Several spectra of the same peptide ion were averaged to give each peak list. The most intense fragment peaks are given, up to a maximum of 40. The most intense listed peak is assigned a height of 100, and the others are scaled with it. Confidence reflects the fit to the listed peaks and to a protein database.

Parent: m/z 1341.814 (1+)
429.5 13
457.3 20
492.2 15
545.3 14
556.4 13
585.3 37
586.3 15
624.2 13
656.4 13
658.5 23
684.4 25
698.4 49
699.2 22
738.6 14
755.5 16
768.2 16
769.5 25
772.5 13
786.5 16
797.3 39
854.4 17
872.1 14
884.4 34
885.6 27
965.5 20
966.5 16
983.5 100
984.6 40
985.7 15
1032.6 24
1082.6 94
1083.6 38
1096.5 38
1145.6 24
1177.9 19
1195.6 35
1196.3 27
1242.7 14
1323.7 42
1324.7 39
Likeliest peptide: VPLFVQIGEVIK - high
Mods: none
Formula: C65H108N14O16
Monoisotopic mass: 1340.8068 Da
Taxon: Escherichia coli
Residues the ladder does not order: none
Assignments: b4 at 457.3; y5 at 545.3; b5 at 556.4; a6 at 656.4; y6 at 658.5; b6 at 684.4; a7 or y7-17 at 769.5; y7 at 786.5; b7 at 797.3; b8 at 854.4; b9-18 at 965.5; b9-18 13C at 966.5; b9 at 983.5; b9 13C at 984.6; y9 at 1032.6; b10 at 1082.6; b10 13C at 1083.6; y10 at 1145.6; b11 at 1195.6; y11 at 1242.7; prec-18 at 1323.7

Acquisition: The sample under study is from Escherichia coli. MS2 fragmentation method: CID. Low-resolution MS/MS; allow 0.5 m/z on fragment masses.